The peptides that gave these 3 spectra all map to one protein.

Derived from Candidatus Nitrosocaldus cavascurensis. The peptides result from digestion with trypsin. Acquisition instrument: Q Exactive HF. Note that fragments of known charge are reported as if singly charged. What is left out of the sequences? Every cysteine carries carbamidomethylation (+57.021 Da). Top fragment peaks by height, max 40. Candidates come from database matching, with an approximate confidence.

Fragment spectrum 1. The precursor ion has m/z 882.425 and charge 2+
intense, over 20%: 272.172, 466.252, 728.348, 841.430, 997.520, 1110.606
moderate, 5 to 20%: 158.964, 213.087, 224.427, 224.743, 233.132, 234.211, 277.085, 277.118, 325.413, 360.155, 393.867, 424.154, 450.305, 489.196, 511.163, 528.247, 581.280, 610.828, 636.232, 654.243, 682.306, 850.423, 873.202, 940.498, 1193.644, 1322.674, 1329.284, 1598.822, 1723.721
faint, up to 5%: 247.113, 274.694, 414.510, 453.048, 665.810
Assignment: ETFEM(+15.99)LGVIFDGHPR
Certainty: confident, 99%
Fragment assignments: 272.172 y2; 466.252 y4; 581.280 y5; 728.348 y6; 841.430 y7; 940.498 y8; 997.520 y9; 1110.606 y10; 654.243 b5; 1193.644 y11-64; 213.087 b2-18; 360.155 b3-18; 489.196 b4-18; 636.232 b5-18; 850.423 precursor-64^2; 277.085 int. EM(+15.99); 277.118 int. FE; 424.154 int. FEM(+15.99)

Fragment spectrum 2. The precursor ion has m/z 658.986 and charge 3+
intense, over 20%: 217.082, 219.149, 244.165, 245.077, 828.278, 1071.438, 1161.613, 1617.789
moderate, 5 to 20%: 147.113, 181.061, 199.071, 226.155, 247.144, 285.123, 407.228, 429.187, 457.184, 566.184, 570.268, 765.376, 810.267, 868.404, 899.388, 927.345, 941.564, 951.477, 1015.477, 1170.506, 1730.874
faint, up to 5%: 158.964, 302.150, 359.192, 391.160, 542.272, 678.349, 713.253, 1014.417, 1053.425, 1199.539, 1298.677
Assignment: DELGFDHPISVSGVDYPK
Certainty: confident, 99%
Fragment assignments: 147.113 y1; 244.165 y2; 407.228 y3; 678.349 y6; 765.376 y7; 951.477 y9; 1161.613 y11; 1298.677 y12; 1617.789 y15; 1730.874 y16; 245.077 b2; 226.155 y2-18; 217.082 a2; 457.184 int. GFDH

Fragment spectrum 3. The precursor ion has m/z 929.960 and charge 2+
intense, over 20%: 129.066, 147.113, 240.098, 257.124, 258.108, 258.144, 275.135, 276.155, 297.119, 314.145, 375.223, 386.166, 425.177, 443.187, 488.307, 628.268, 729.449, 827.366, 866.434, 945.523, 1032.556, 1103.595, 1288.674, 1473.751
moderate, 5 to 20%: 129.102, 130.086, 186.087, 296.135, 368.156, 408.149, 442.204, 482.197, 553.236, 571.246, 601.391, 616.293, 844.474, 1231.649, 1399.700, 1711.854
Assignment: (+42.01)-SQQGQGQASTDQLIVEK
Certainty: confident, 99%
Fragment assignments: 147.113 y1; 276.155 y2; 375.223 y3; 488.307 y4; 601.391 y5; 729.449 y6; 844.474 y7; 945.523 y8; 1032.556 y9; 1103.595 y10; 1231.649 y11; 1288.674 y12; 1473.751 y14; 258.108 b2; 386.166 b3; 443.187 b4; 571.246 b5; 628.268 b6; 827.366 b8; 129.102 y1-18; 130.086 y1-17; 258.144 y2-18; 1399.700 y13-17; 1711.854 y16-18; 240.098 b2-18; 368.156 b3-18; 425.177 b4-18; 553.236 b5-18; 186.087 int. QG; 257.124 int. QQ; 314.145 int. QQG; 442.204 int. QQGQ

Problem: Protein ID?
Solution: NADH dehydrogenase (NCAV_0266, A0A2K5AP93).

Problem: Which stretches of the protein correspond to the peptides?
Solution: SQQGQGQASTDQLIVEK (2-18), DELGFDHPISVSGVDYPK (60-77), ETFEMLGVIFDGHPR (129-143).

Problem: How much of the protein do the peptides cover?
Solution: The protein has 170 residues and they cover 50 of them (29%).